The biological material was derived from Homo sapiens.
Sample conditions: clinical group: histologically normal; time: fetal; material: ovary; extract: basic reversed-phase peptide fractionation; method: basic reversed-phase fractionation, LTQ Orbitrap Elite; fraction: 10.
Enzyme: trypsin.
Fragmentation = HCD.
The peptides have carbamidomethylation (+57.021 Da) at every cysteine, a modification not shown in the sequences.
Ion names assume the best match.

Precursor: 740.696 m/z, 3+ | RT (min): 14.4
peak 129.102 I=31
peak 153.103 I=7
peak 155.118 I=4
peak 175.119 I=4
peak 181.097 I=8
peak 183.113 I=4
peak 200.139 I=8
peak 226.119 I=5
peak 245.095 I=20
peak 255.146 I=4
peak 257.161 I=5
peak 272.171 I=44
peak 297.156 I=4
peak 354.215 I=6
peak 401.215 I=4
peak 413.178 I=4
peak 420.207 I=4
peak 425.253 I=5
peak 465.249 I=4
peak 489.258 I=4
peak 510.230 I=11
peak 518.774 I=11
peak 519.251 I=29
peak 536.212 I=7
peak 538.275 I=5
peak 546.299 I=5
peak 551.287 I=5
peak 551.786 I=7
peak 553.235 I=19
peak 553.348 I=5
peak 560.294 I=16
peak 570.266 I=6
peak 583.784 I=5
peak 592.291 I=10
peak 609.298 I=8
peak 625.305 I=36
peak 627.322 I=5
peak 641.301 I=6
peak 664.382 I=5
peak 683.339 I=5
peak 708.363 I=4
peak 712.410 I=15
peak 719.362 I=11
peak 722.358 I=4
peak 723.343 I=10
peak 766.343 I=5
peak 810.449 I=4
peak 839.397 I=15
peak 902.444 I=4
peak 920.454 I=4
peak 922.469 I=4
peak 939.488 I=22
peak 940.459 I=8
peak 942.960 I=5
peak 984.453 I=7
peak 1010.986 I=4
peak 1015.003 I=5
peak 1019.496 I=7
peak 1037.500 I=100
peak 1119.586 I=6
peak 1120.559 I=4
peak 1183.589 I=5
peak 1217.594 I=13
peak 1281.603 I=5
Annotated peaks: 1037.500: y9, 272.171: y2, 625.305: y5, 519.251: y9^2, 939.488: b9, 245.095: internal-PM[Oxidation], 839.397: y7, 1217.594: y11-CH4SO, 518.774: b10^2, 719.362: parent-CH4SO^3, 592.291: b11^2, 940.459: y8, 200.139: b2, 609.298: y11-CH4SO^2, 1019.496: b10-NH3, 1119.586: b11-CH4SO, 354.215: b4, 641.301: y11^2, 553.348: b6, 1183.589: b11, 538.275: y4, 1281.603: y11, 664.382: b7-H2O, 683.339: internal-PAKEQE, 226.119: internal-AGP, 257.161: b3, 583.784: b11-NH3^2, 425.253: b5, 401.215: y3, 1010.986: y18^2, 922.469: b9-NH3, 297.156: internal-AGPA, 175.119: y1, 183.113: b2-NH3, 420.207: y7^2, 255.146: y2-NH3, 810.449: b8
Peptide call: KAGPAKEQEPM[Oxidation]PTVDSHEPR
How sure: secure
Mods: oxidation on M11
Chemical formula: C93H150N28O33S
Share of listed intensity explained: 68%
Bonds covered: 16 of 19
Organism: Homo sapiens
Neutral mass: 2219.066 Da
Order not fixed by the main ion series: K1-A2, E7-Q8, V14-D15